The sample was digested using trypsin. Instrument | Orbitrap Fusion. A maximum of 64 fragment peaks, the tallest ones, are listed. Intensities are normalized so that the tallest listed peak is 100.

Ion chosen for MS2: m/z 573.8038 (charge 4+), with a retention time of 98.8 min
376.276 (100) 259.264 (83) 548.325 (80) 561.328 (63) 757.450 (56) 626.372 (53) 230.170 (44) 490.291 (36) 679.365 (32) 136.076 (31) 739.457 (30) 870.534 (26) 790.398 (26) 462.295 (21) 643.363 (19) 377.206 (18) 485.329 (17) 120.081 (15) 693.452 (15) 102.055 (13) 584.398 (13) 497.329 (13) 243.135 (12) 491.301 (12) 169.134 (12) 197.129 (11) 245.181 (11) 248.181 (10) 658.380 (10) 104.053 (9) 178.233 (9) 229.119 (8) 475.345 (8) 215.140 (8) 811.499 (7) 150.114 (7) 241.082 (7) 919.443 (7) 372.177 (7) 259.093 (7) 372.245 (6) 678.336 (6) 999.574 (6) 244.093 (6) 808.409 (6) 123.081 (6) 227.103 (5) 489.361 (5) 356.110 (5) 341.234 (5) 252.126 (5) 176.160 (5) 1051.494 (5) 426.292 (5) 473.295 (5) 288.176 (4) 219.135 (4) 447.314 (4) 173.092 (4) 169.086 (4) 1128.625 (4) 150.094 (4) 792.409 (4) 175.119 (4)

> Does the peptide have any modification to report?
Yep: a TMT 6/10/11-plex tag on the N-terminus, oxidation on M1 and a TMT 6/10/11-plex tag on K16.

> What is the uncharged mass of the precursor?
The expression (m/z − 1.00728) × 4 evaluates to 2291.186 Da.

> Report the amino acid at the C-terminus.
K (lysine).

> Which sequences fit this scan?
(tmt)-M(ox)IAPVLEELDQEMGDK(tmt)
Estimated confidence: very high, 99%

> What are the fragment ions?
ion	m/z
E immonium	102.055
M immonium	104.053
int PV-CO	169.134
int PV	197.129
int LE-CO	215.140
int LD	229.119
tag ion	230.170
int EE-H2O	241.082
int LE	243.135
int DQ	244.093
int EE	259.093
int LEE	372.177
y1	376.276
b1	377.206
b2-CH4SO	426.292
a2	462.295
y2-H2O	473.295
b2	490.291
y2	491.301
b3-CH4SO	497.329
y3	548.325
b3	561.328
b4	658.380
y4	679.365
b5-CH4SO	693.452
b5	757.450
y5-H2O	790.398
y5	808.409
b6	870.534
y6-NH3	919.443
b7	999.574
y7	1051.494
b8	1128.625

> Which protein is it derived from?
Thioredoxin (trxA, P14949), residues 34 to 49.